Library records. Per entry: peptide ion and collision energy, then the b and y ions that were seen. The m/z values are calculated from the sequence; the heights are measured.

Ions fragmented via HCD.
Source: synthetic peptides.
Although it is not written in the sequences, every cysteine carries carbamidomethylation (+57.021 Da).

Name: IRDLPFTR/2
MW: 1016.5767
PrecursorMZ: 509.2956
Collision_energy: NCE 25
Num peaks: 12
175.119 669 y1
270.192 340 b2
276.167 60 y2
385.219 999 b3
422.240 40 b7^2+
452.754 90 y7^2+
498.303 270 b4
520.288 390 y4
633.372 939 y5
742.425 340 b6
748.399 739 y6
843.472 470 b7

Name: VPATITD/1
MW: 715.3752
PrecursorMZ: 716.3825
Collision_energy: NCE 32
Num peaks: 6
197.128 450 b2
235.092 400 y2
268.166 450 b3
369.213 999 b4
482.297 490 b5
617.314 629 y6

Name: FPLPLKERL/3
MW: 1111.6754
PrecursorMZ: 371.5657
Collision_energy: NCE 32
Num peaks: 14
132.102 10 y1
245.128 30 b2
273.174 10 y4^2+
288.203 60 y2
329.716 30 y5^2+
358.213 20 b3
378.242 609 y6^2+
417.246 140 y3
434.784 70 y7^2+
483.311 10 y8^2+
545.341 440 y4
658.425 320 y5
755.477 999 y6
868.561 50 y7

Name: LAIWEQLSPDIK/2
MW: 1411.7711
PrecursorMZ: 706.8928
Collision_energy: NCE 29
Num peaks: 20
147.113 130 y1
185.128 549 b2
260.197 320 y2
298.213 220 b3
375.224 40 y3
472.277 669 y4
484.292 150 b4
558.290 140 y9^2+
559.309 559 y5
613.334 70 b5
614.832 40 y10^2+
672.393 360 y6
741.393 120 b6
800.451 440 y7
854.477 70 b7
929.494 869 y8
941.509 50 b8
1115.573 999 y9
1228.657 170 y10
1299.694 70 y11

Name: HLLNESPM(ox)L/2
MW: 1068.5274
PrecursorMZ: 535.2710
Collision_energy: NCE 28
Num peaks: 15
132.102 110 y1
251.150 300 b2
279.137 200 y2
304.164 20 b5^2+
347.680 110 b6^2+
364.234 90 b3
376.190 999 y3
396.206 90 b7^2+
463.222 80 y4
469.724 110 b8^2+
478.277 100 b4
607.320 260 b5
694.352 959 b6
791.405 60 b7
938.440 270 b8

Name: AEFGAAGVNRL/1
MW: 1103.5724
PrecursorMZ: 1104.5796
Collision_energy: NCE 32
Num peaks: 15
201.087 55 b2
288.203 83 y2
402.246 55 y3
405.177 83 b4
476.214 139 b5
547.251 83 b6
558.336 111 y5
604.273 194 b7
629.373 83 y6
700.410 55 y7
703.341 111 b8
757.432 83 y8
817.384 28 b9
904.500 999 y9
973.485 278 b10

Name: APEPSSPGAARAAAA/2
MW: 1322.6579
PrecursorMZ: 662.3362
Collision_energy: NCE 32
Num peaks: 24
161.092 30 y2
169.097 390 b2
298.140 410 b3
378.212 150 y9^2+
395.193 20 b4
421.728 70 y10^2+
459.267 30 y5
482.225 30 b5
511.257 20 b11^2+
513.770 639 y12^2+
530.305 60 y6
546.775 20 b12^2+
569.257 40 b6
578.291 40 y13^2+
582.294 50 b13^2+
601.342 40 y7
617.812 90 b14^2+
626.818 180 y14^2+
658.363 110 y8
755.416 779 y9
842.448 180 y10
929.480 210 y11
1026.533 999 y12
1155.575 220 y13